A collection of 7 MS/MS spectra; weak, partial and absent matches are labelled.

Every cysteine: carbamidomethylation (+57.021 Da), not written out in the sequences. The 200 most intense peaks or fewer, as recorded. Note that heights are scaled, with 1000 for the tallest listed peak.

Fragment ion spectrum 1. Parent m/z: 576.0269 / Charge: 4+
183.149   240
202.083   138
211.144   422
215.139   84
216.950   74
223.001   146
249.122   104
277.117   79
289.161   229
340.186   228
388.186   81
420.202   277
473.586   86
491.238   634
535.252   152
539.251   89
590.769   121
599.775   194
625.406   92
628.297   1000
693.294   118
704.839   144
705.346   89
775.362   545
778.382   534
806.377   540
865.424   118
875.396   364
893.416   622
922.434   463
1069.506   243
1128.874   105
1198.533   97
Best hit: SNYRDGLSPLEFFFHAMGGR
Certainty: 0.99
Mass error: -0.5 ppm; Protein: Multifunctional fusion protein (rpoA, A0A060HJ87)
Fragment annotation: 289.16 y3, 420.20 y4, 491.24 y5, 628.30 y6, 775.36 y7, 388.19 y7++, 922.43 y8, 1069.51 y9, 535.25 y9++, 1198.53 y10, 599.78 y10++, 704.84 y12++, 202.08 b2, 693.29 b6, 806.38 b7, 893.42 b8, 590.77 y10-H2O++, 875.40 b8-H2O, 778.38 a7, 183.15 int(PL-CO), 211.14 int(PL), 249.12 int(EF-CO), 277.12 int(EF), 340.19 int(PLE), 705.35 y12++ M+1

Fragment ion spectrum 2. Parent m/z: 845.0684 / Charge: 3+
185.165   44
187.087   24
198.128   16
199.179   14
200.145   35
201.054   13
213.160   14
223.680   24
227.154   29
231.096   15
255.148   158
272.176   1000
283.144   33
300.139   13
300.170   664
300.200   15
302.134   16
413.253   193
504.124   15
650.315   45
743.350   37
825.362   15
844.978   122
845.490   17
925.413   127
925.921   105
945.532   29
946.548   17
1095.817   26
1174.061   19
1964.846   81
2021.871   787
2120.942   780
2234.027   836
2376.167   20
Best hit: WIIVGDSNYGEGSSREHAAMTPR
Certainty: 0.90
Mass error: +0.7 ppm; Protein: Aconitate hydratase (aco, A0A060HP07)
Fragment annotation: 272.18 y2, 650.32 y12++, 743.35 y14++, 925.41 y17++, 1964.85 y18, 2021.87 y19, 2120.94 y20, 2234.03 y21, 1174.06 y22++, 300.17 b2, 413.25 b3, 255.15 y2-NH3, 185.17 int(IV-CO), 213.16 int(IV), 925.92 y17++ M+1

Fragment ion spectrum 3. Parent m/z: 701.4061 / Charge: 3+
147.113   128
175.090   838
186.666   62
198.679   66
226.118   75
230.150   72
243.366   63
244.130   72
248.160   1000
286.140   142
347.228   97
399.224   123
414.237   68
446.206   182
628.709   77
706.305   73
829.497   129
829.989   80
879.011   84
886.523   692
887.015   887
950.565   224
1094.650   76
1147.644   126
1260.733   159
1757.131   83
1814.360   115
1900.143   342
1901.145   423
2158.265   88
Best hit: AMKDGLLLLIERAPSFVTK
Certainty: 0.90
Mass error: -0.2 ppm; Protein: Uncharacterized protein (NVIE_027940, A0A060HUF9)
Fragment annotation: 147.11 y1, 248.16 y2, 347.23 y3, 1147.64 y10, 1260.73 y11, 886.52 y16++, 950.57 y17++, 446.21 b4, 230.15 y2-H2O, 175.09 a2, 244.13 int(KD), 286.14 int(DGL), 399.22 int(DGLL), 414.24 int(KDGL)

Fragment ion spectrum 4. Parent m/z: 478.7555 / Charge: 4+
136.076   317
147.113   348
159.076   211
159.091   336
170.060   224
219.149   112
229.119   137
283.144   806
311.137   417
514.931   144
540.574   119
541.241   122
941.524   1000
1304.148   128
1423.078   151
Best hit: YFFTLIDAPGHKDFIK
Certainty: 0.60
Fragment annotation: 147.11 y1, 941.52 y8, 311.14 b2, 541.24 b4-H2O, 283.14 a2, 229.12 int(ID), 136.08 imm(Y)

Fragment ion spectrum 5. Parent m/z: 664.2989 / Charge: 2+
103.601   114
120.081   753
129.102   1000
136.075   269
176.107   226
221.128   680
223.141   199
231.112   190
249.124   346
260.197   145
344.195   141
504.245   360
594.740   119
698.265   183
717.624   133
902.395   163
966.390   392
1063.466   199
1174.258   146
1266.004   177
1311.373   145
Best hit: FTLADEM(+15.99)PEMK
Certainty: 0.90
Mass error: -0.2 ppm; Protein: Putative glyoxalase/bleomycin resistance protein/dioxygenase (NVIE_025150, A0A060HJQ9)
Fragment annotation: 504.25 y4, 966.39 y8, 249.12 b2, 129.10 y1-H2O, 902.40 y8-CH4SO, 231.11 b2-H2O, 344.20 b3-H2O, 221.13 a2, 120.08 imm(F)

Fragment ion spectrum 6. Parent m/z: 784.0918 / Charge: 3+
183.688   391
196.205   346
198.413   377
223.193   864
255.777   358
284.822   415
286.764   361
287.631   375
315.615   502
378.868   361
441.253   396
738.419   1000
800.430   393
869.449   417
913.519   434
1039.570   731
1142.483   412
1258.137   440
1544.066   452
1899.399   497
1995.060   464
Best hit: KWGTVDILVNNAGLMPLSFFK
Certainty: 0.90
Mass error: -0.8 ppm; Protein: Putative oxidoreductase, short chain dehydrogenase/reductase family (NVIE_018500, A0A060HKU4)
Fragment annotation: 441.25 y3, 738.42 y6, 869.45 y7, 1039.57 y9, 800.43 b7, 913.52 b8

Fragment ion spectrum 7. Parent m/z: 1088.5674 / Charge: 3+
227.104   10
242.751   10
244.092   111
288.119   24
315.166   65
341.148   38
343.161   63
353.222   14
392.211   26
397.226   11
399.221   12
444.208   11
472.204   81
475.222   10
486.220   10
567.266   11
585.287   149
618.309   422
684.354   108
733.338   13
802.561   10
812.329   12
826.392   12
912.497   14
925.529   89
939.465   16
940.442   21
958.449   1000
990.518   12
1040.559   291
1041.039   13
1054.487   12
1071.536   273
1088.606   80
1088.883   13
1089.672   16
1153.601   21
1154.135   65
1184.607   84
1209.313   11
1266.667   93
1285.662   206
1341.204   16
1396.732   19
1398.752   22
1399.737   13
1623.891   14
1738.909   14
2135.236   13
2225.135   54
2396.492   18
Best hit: DAGVELVKLDPEKMGPWLTIIPQDPESSAK
Certainty: 0.99
Mass error: +0.3 ppm; Protein: Putative CMP/dCMP deaminase zinc-binding (NVIE_018420, A0A060HKT7)
Fragment annotation: 392.21 y4, 618.31 y6, 733.34 y7, 958.45 y9, 1071.54 y10, 1184.61 y11, 1285.66 y12, 1398.75 y13, 1738.91 y16, 1396.73 y25++, 244.09 b3, 343.16 b4, 472.20 b5, 585.29 b6, 684.35 b7, 925.53 b9, 1040.56 b10, 1266.67 b12, 940.44 y9-H2O, 1054.49 y10-NH3, 990.52 y18-H2O++, 567.27 b6-H2O, 315.17 a4, 444.21 a5, 227.10 int(PE), 341.15 int(PQD), 397.23 int(PWL), 399.22 int(GVEL)

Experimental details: The sample analysed here came from Nitrososphaera viennensis EN76. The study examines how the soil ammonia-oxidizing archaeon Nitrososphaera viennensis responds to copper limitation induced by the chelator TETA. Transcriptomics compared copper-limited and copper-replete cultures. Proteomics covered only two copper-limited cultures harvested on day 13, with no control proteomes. Proteolysis was carried out with trypsin. The measurements were made on Q Exactive Plus. The software merged each recognised isotope cluster into one peak at charge 1.